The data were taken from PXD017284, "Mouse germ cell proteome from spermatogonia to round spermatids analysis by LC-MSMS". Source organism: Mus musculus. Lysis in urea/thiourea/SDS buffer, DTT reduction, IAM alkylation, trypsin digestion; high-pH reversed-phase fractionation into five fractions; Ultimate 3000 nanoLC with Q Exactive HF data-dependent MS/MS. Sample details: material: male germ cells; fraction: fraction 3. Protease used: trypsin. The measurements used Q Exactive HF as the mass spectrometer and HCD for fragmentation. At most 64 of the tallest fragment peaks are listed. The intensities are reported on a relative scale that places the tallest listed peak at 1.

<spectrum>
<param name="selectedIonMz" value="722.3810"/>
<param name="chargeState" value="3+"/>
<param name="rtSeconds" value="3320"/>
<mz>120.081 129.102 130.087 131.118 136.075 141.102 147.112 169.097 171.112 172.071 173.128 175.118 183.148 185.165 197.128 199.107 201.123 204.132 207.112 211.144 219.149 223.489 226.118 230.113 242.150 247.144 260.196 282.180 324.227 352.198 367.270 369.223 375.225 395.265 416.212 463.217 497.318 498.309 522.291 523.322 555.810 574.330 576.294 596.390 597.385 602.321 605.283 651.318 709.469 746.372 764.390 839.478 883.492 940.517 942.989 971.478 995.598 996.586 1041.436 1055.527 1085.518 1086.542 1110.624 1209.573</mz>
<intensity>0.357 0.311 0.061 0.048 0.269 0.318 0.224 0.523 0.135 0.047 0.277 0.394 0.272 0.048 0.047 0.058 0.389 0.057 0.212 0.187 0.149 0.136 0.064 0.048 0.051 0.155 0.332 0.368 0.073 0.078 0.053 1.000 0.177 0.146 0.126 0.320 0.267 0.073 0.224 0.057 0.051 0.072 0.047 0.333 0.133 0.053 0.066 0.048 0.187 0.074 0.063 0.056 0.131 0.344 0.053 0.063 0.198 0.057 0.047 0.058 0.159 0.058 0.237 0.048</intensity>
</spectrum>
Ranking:
- APILQDC(cam)GSLN(deam)GTQIVKPPR | about even, 40%
Peak assignments:
369.22	y3
169.10	b2
175.12	y1
201.12	internal SL
282.18	b3
596.39	y5
141.10	a2
173.13	internal SL-CO
183.15	internal PI-CO
497.32	y4
1110.62	y10
995.60	y9
211.14	internal PI
709.47	y6
395.27	b4
352.20	y3-NH3
324.23	internal PIL
523.32	b5
367.27	a4
242.15	internal LQ
555.81	y10(2+)
230.11	internal TQ